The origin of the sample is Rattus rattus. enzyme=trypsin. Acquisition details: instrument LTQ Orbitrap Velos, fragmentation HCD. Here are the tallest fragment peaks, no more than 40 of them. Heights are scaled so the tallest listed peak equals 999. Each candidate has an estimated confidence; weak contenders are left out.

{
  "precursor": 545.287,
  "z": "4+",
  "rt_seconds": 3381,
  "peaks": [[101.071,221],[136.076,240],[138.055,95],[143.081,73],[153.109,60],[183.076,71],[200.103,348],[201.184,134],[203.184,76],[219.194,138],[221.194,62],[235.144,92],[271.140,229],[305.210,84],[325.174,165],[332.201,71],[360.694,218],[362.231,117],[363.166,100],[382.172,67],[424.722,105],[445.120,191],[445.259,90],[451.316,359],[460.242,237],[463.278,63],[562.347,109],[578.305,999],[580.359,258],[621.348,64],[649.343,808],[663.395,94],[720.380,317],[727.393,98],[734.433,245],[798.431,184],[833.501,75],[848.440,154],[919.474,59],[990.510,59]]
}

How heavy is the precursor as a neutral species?
2177.119 Da, calculated as (m/z − 1.00728) × 4.

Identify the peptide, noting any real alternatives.
[+304.2054]-GTDAAQAAQYVAM[+15.9949]EK[+304.2054], 0.99

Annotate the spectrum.
578.31 b3
649.34 b4
451.32 y1
200.10 int. AQ
720.38 b5
580.36 y2
734.43 y4-CH4SO
136.08 imm. Y
271.14 int. AAQ
101.07 imm. Q
798.43 y4
848.44 b6
362.23 b1
562.35 y2-H2O
363.17 int. AQY
727.39 y3
663.40 y3-CH4SO
305.21 cleaved tag
833.50 y5-CH4SO
143.08 int. AA
621.35 a4
463.28 b2
919.47 b7
990.51 b8

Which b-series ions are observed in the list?
b1, b2, b3, b4, b5, b6, b7 and b8.

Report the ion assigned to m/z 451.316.
It is y1 at m/z 451.316: the last residue (K), charge 1+.

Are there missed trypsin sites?
No missed sites.